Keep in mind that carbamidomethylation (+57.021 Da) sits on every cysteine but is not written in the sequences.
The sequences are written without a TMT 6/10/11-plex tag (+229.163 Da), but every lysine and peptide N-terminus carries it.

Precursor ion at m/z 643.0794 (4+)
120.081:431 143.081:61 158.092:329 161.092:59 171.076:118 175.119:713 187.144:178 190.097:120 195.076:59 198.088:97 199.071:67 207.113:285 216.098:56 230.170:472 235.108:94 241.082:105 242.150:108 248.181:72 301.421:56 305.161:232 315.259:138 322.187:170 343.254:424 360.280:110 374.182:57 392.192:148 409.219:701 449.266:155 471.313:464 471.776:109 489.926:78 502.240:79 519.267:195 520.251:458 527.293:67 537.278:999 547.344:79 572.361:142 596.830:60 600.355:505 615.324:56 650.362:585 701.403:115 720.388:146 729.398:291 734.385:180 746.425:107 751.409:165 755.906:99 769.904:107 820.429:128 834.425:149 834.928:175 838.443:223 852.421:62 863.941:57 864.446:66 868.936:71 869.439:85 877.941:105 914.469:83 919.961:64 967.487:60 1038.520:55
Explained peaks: 120.081 (imm. F); 158.092 (y1-NH3); 175.119 (y1); 198.088 (internal QS-H2O); 207.113 (internal SF-CO); 216.098 (internal QS); 230.170 (whole tag); 235.108 (internal SF); 242.150 (internal LQ); 305.161 (y2-NH3); 315.259 (a1); 322.187 (y2); 343.254 (b1); 392.192 (y3-NH3); 409.219 (y3); 471.313 (b2); 519.267 (y4-H2O); 520.251 (y4-NH3); 527.293 (internal LQRE); 537.278 (y4); 572.361 (a3); 600.355 (b3); 650.362 (y5); 701.403 (a4); 729.398 (b4); 734.385 (y6-NH3); 751.409 (y6); 820.429 (y7-H2O); 838.443 (y7); 967.487 (y8); 1038.520 (y9)
First choice: LQEEM(ox)LQREEAESTLQSFR (very likely, 90%)
Mods: oxidation on M5 | Chemical formula: C105[13C]4H178N29[15N]O39S | Theoretical neutral mass: 2568.2693 Da | Intensity explained: 75% | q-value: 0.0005 | Organism: Mus musculus | Residues the ladder does not order: M5-E10

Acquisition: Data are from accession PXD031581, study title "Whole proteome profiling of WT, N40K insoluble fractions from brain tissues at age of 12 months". Organism(s): Mus musculus. Conditions of this sample: run type: fraction series; material: hippocampus; time: 12 months of age; extract: RIPA-insoluble fraction (8 M urea, 2% SDS); tmt mix: wild type and N40K transgenic; fraction: 29. Protease: trypsin. Measured on Q Exactive HF (HCD).